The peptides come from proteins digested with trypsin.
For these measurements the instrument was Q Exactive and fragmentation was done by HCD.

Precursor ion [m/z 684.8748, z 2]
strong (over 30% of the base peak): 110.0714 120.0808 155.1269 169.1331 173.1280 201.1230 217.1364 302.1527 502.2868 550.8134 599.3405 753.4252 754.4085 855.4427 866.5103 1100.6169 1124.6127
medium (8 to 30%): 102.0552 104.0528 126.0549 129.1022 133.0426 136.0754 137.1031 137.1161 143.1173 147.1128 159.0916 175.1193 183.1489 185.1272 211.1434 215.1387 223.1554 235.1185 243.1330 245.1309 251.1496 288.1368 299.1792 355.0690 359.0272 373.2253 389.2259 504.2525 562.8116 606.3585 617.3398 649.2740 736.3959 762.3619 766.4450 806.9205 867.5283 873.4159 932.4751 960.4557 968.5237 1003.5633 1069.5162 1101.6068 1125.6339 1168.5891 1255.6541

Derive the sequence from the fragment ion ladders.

Precursor neutral mass is 1367.735 Da (m/z 684.8748, charge state 2+).

Start at 19.018 (water plus a proton) and follow the y series from the C-terminus:
y1 155.1269: +136.1091 = K(+8.01)
y3 389.2259: +234.0990 = possibly A + Y, or F + S, or H + P
y4 504.2525: +115.0266 = D
y5 617.3398: +113.0873 = L/I
y7 855.4427: +238.1029 = possibly H + T
y8 968.5237: +113.0810 = L/I
y(n) 1124.6127: +156.0890 = possibly R, or G + V
y(n) 1255.6541: +131.0414 = M
Delta (MH+ - last y): 113.09 = L/I

b fragments, read from the N-terminus, starting with one proton (1.007):
b2 245.1309: +244.1236 = possibly F + P, or L/I + M
b3 302.1527: +57.0218 = G

Joining the ladders at b 302.1527 and y 968.5237: 99.07 = V

The steps fix LMGVL{238.1029}LD{234.0990}K[Label:13C(6)15N(2)], where a mass stands for residues that they leave open. L is written for L/I.

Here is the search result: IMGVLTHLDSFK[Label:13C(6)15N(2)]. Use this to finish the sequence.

TH weighs 238.107, for the gap of 238.1029.
SF weighs 234.100, for the gap of 234.0990.
The peptide's calculated mass is 1367.736 Da.

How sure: 99%
Peak identities: y(1) = 155.13, y(3) = 389.23, y(4) = 504.25, y(5) = 617.34, y(7) = 855.44, y(8) = 968.52, y(10) = 1124.61, y(10)^2 = 562.81, y(11) = 1255.65, b(2) = 245.13, b(3) = 302.15, y(1)-18 = 137.12, a(2) = 217.14, internal-MGV = 288.14, Imm-M = 104.05, Imm-H = 110.07, Imm-F = 120.08